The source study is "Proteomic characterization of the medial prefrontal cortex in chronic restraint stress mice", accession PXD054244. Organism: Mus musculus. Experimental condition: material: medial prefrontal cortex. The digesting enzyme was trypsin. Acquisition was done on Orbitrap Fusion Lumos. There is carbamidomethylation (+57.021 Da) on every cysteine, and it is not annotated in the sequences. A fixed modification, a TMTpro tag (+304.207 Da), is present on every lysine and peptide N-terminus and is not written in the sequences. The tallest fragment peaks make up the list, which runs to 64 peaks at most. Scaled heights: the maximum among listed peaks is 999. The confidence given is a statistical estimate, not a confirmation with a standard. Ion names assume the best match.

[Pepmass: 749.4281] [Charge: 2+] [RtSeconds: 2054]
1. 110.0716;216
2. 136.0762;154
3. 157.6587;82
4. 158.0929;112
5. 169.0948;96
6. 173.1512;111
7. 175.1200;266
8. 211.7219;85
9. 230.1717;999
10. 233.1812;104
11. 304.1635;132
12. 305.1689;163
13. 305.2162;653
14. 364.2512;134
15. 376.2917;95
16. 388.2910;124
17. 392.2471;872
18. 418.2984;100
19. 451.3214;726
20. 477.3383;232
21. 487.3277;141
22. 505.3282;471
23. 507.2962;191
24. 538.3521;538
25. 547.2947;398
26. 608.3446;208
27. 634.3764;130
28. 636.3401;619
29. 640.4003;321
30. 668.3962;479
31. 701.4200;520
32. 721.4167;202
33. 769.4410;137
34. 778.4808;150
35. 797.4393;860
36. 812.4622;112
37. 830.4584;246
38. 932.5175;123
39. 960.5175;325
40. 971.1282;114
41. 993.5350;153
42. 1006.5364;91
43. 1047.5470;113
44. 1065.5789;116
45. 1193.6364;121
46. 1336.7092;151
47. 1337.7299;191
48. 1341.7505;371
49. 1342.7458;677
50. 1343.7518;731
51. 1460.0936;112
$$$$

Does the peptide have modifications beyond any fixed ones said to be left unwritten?
No modifications to list.

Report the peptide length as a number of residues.
7 residues.

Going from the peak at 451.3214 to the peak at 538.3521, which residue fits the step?
They sit 87.0307 apart, and that matches serine (S) (residue mass 87.0320).

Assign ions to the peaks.
* 451.3214 = y1
* 538.3521 = y2
* 701.4200 = y3
* 830.4584 = y4
* 993.5350 = y5
* 392.2471 = b1
* 505.3282 = b2
* 668.3962 = b3
* 797.4393 = b4
* 960.5175 = b5
* 1047.5470 = b6
* 812.4622 = y4-H2O
* 487.3277 = b2-H2O
* 364.2512 = a1
* 477.3383 = a2
* 640.4003 = a3
* 769.4410 = a4
* 136.0762 = imm(Y)
* 305.2162 = cleaved tag

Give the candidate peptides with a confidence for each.
SLYEYSK
Confidence: 99%